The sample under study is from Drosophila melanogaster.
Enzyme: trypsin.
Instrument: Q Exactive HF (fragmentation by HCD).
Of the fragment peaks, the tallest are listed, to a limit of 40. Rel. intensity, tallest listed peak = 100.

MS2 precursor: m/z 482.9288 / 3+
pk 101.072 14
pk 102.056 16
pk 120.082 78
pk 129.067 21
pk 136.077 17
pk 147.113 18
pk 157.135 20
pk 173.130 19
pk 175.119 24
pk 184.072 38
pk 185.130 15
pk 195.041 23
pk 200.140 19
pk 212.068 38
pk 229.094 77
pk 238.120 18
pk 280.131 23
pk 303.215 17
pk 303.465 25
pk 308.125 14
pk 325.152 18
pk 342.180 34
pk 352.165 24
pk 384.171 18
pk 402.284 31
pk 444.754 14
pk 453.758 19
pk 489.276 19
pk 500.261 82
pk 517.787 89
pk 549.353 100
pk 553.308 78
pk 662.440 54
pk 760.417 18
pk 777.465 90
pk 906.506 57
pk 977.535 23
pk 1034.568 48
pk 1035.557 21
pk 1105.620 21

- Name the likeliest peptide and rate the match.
  NNLAGAEDLFVRK
Certainty: 99%

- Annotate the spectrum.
  101.072: internal AG-CO; 102.056: imm E; 120.082: imm F; 129.067: internal AG; 147.113: y1+; 157.135: internal LA-CO; 185.130: internal LA; 212.068: b2-NH3+; 229.094: b2+; 303.215: y2+; 325.152: b3-NH3+; 342.180: b3+; 402.284: y3+; 444.754: y7-H2O++; 453.758: y7++; 489.276: y8++; 517.787: y9++; 549.353: y4+; 553.308: y10++; 662.440: y5+; 777.465: y6+; 906.506: y7+; 1034.568: y9+

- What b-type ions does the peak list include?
  b2 and b3.

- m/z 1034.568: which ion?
  m/z: 1034.568 | Ion: y9+ | Description: the last 9 residues (GAEDLFVRK), charge 1+

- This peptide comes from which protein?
  Clathrin heavy chain (Chc, P29742), residues 355 to 367.

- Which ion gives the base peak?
  The peak at m/z 549.353 comes from y4+, that is, the last 4 residues (FVRK), charge 1+.